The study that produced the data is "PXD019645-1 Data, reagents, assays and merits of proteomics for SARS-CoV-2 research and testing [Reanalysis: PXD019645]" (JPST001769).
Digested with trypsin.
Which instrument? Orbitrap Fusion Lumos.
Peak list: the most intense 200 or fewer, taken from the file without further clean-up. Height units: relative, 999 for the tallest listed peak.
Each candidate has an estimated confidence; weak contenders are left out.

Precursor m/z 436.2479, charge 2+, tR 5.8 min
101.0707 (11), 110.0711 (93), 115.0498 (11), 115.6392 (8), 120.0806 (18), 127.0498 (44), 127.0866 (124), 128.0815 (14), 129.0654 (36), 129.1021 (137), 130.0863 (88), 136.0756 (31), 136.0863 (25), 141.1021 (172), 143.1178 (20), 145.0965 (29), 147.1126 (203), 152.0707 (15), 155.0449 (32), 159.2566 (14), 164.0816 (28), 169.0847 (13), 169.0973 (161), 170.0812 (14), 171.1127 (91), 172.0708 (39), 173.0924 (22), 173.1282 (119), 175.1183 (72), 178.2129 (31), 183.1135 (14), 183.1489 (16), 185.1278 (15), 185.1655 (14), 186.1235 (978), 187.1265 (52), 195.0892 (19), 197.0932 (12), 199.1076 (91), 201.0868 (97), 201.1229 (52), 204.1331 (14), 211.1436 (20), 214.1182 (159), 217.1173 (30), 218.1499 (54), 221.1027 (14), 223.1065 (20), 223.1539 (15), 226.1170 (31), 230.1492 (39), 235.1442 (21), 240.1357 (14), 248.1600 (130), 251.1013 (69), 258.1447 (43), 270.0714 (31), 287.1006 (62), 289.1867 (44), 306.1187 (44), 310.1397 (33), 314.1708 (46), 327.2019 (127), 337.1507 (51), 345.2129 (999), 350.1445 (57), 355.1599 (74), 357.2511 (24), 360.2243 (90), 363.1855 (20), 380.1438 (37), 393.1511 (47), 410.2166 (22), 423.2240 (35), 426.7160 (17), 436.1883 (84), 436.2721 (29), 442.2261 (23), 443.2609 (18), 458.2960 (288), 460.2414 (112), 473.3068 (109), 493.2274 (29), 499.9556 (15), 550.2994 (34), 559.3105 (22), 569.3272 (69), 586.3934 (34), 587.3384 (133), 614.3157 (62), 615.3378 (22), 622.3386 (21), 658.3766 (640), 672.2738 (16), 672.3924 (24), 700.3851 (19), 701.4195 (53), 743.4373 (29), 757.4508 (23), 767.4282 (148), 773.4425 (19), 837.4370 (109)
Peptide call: NVAELPTK
Confidence: 0.99
Monoisotopic mass: 870.4811 Da
Precursor error: +0.2 ppm
Explained intensity: 58%
Bond coverage: 7 of 7
Neutral mass: 870.481 Da
Labelled peaks:
- y3, 345.21
- a2, 186.12
- y6, 658.38
- y4, 458.30
- y1, 147.11
- b2, 214.12
- y1-H2O, 129.10
- y5, 587.34
- y2, 248.16
- y3-H2O, 327.20
- int(AE), 201.09
- int(VA), 171.11
- int(PT), 199.11
- y1-NH3, 130.09
- y5-H2O, 569.33
- a2 isotope, 187.13
- int(AEL), 314.17
- y2-H2O, 230.15
- y7, 757.45
- int(AE-CO), 173.09
- int(VA-CO), 143.12
- int(LP), 211.14
- int(LP-CO), 183.15
- b2-NH3, 197.09
Likely also present: GNDIIAAAK, 2+, precursor 436.74. Ions: b2 172.07, y2 218.15, b3 287.10, y3 289.19, y4 360.22, y5 473.31, y6 586.39, y7 701.42